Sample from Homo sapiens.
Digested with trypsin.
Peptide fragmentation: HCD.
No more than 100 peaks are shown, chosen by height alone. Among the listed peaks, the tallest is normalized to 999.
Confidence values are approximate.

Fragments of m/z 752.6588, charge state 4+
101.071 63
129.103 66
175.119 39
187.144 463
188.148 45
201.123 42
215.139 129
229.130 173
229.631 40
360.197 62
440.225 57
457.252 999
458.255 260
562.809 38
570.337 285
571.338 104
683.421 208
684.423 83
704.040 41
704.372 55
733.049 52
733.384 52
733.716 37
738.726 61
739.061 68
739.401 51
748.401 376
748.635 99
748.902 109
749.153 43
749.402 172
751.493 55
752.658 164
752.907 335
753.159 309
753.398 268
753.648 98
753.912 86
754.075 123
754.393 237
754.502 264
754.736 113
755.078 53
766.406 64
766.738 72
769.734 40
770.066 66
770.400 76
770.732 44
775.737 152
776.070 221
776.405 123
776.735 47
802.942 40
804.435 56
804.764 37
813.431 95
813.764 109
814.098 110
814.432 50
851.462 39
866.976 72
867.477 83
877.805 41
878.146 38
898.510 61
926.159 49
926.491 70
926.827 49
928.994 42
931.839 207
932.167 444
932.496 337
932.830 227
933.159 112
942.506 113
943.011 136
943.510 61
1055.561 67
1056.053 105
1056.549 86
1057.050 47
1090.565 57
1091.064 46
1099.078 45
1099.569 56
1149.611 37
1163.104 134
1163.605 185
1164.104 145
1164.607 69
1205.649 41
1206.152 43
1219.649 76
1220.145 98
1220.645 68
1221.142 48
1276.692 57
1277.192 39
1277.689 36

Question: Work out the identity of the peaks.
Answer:
- y_1+ +R, 175.119
- y_3+ +GQ, 360.197
- y_4+ +P, 457.252
- y_4++, 229.130
- y_5+ +L, 570.337
- y_6+ +L, 683.421
- y_8+ +SQ, 898.510
- y_10++ +PE, 562.809
- y_14++, 802.942
- y_15++ +Q, 866.976
- y_24+++, 931.839
- b_2+ +TI, 215.139
- b_6+, 748.401
- b_13++, 766.406
- b_16++ +RPV, 942.506
- b_18++ +PE, 1055.561
- b_18+++, 704.040
- b_19++ +S, 1099.078
- b_19+++, 733.049
- b_20++ +Q, 1163.104
- b_20+++, 775.737
- b_21++ +L, 1219.649
- b_21+++, 813.431
- y_4-NH3+, 440.225
- y_11-H2O+, 1205.649
- b_19-NH3++, 1090.565
- a_2+, 187.144
- parent++++, 752.658
- Q immonium, 101.071
- a_2+ isotope, 188.148
- y_4++ isotope, 229.631
- y_4+ isotope, 458.255
- y_5+ isotope, 571.338
- y_6+ isotope, 684.423
- b_18+++ isotope, 704.372
- b_19+++ isotope, 733.384
- b_19+++ 2nd isotope, 733.716
- parent++++ isotope, 752.907
- parent++++ 2nd isotope, 753.159
- b_20+++ isotope, 776.070
- b_20+++ 2nd isotope, 776.405
- b_20+++ 3rd isotope, 776.735
- b_21+++ isotope, 813.764
- b_21+++ 2nd isotope, 814.098
- b_21+++ 3rd isotope, 814.432
- y_15++ isotope, 867.477
- y_24+++ isotope, 932.167
- y_24+++ 2nd isotope, 932.496
- y_24+++ 3rd isotope, 932.830
- b_16++ isotope, 943.011
- b_16++ 2nd isotope, 943.510
- b_19-NH3++ isotope, 1091.064
- b_20++ isotope, 1163.605
- b_20++ 2nd isotope, 1164.104
- b_20++ 3rd isotope, 1164.607
- b_21++ isotope, 1220.145
- b_21++ 2nd isotope, 1220.645
- b_21++ 3rd isotope, 1221.142

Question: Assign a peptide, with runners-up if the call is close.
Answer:
1. TIYVRDPTSNKQQRPVPESQLLPGQR 99%